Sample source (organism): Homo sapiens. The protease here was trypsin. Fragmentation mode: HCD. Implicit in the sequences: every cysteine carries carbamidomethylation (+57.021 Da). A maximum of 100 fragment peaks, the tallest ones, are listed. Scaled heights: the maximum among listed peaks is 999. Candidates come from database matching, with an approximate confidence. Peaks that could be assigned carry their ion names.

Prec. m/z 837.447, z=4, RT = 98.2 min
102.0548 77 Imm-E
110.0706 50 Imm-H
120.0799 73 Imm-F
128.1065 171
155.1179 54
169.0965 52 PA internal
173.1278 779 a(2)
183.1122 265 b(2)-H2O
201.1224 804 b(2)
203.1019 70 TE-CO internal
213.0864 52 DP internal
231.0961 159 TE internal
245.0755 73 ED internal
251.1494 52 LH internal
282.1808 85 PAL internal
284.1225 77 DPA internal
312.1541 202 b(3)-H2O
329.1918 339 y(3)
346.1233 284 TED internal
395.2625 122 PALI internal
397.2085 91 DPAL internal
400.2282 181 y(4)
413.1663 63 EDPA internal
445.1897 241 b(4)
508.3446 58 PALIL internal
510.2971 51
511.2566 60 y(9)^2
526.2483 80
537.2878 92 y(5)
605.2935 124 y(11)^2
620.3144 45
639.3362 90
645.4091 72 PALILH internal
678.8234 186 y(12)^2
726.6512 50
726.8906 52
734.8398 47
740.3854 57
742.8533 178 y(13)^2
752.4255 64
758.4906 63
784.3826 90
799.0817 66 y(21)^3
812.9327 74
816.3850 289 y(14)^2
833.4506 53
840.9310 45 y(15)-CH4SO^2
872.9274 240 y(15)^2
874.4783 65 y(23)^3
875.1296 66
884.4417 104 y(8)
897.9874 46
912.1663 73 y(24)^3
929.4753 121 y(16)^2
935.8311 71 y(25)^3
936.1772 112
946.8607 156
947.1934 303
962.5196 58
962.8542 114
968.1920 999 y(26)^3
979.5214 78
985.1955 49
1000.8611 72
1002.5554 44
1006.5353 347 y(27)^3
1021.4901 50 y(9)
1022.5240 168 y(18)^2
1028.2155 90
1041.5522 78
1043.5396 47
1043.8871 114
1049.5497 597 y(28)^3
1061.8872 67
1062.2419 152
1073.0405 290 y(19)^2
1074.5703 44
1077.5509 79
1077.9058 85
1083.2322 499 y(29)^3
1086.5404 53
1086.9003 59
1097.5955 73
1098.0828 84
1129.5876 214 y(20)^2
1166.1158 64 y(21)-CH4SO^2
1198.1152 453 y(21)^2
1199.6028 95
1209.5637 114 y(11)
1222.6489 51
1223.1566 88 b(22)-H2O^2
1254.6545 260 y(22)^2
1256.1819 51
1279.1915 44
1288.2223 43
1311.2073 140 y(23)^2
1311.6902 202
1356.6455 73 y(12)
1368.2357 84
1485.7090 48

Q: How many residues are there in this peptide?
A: 30 residues long.

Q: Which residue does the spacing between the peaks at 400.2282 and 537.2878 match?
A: A gap of 137.0596 fits histidine (H), residue mass 137.0589.

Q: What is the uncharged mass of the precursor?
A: 3345.759 Da, from (m/z − 1.00728) × 4.

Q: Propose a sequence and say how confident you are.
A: VTEDPALILHLTSVLLFQFSTHSM[+15.9949]LHAPGR - firm, 99%

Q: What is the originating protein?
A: E3 UFM1-protein ligase 1 (UFL1, O94874), residues 678 to 707.

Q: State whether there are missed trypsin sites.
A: No.

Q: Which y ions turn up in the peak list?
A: y3, y4, y5, y8, y9, y11, y12, y13, y14, y15, y16, y18, y19, y20, y21, y22, y23, y24, y25, y26, y27, y28 and y29.

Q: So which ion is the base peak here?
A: At m/z 968.1920 the ion is y(26)^3, which denotes the last 26 residues (PALILHLTSVLLFQFSTHSMLHAPGR), charge 3+.